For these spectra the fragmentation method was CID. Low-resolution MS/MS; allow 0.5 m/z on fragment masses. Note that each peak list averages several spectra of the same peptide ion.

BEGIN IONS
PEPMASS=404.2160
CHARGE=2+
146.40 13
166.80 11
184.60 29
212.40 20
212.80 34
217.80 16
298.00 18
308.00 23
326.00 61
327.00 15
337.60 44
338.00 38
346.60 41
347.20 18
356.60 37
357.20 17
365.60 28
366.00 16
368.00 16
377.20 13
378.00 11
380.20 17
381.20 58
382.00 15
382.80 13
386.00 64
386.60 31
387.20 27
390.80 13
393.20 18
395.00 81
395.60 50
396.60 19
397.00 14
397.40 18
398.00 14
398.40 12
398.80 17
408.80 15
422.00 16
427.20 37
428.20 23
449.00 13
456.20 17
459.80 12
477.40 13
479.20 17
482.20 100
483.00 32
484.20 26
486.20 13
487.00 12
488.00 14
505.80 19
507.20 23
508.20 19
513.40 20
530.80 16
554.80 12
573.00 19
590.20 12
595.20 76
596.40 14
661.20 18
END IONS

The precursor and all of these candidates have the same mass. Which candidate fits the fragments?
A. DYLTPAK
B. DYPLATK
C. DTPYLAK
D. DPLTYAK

D - DPLTYAK.

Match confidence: very strong, 98%
Marked peaks: y3 (381.20); y4 (482.20); y5 (595.20); y6(2+) (346.60); b2 (212.80); b3 (326.00); b4 (427.20); b5 (590.20); b6 (661.20); b3-H2O (308.00); a3 or y5(2+) (298.00); prec-H2O(2+) (395.00)